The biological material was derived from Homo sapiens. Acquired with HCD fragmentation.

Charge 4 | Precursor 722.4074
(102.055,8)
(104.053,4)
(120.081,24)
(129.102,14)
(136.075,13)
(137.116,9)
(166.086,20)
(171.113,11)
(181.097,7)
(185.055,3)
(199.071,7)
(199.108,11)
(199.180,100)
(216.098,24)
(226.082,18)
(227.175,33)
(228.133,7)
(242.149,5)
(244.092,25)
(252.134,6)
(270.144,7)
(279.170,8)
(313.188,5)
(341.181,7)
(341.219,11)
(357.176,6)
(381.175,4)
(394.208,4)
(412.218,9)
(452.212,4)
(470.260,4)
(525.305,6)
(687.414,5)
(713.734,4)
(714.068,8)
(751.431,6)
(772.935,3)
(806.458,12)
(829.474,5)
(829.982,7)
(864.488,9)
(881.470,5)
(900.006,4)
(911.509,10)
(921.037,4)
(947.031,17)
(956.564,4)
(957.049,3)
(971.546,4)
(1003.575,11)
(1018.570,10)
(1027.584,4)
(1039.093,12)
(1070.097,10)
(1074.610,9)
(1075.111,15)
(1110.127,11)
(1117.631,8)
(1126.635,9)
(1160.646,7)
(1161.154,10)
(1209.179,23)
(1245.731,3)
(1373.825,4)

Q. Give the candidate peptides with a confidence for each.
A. IINEPTAAAIAYGLDKKVGAERNVLIF
Confidence: 99%

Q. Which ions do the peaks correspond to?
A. 199.180 a2 | 227.175 b2 | 244.092 int. NE | 216.098 int. NE-CO | 120.081 imm(F) | 1209.179 y23++ | 166.086 y1 | 226.082 int. NE-H2O | 947.031 y17++ | 1075.111 y20++ iso1 | 136.075 imm(Y) | 806.458 y23+++ | 1039.093 y19++ | 341.219 b3 | 171.113 int. GL | 1003.575 y18++ | 1110.127 y21++ | 199.108 int. PT | 1161.154 y22++ iso1 | 911.509 y16++ | 1018.570 y9 | 412.218 int. PTAAA | 1074.610 y20++ | 1117.631 y10 | 279.170 y2 | 102.055 imm(E) | 228.133 int. IN | 829.982 y15++ | 270.144 int. PTA | 181.097 int. PT-H2O | 1160.646 y22++ | 341.181 int. PTAA | 252.134 int. PTA-H2O | 525.305 int. PTAAAI | 357.176 int. INE | 687.414 y12++ | 881.470 b9 | 1373.825 y12 | 470.260 b4 | 1245.731 y11

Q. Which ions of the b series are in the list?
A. b2, b3, b4 and b9.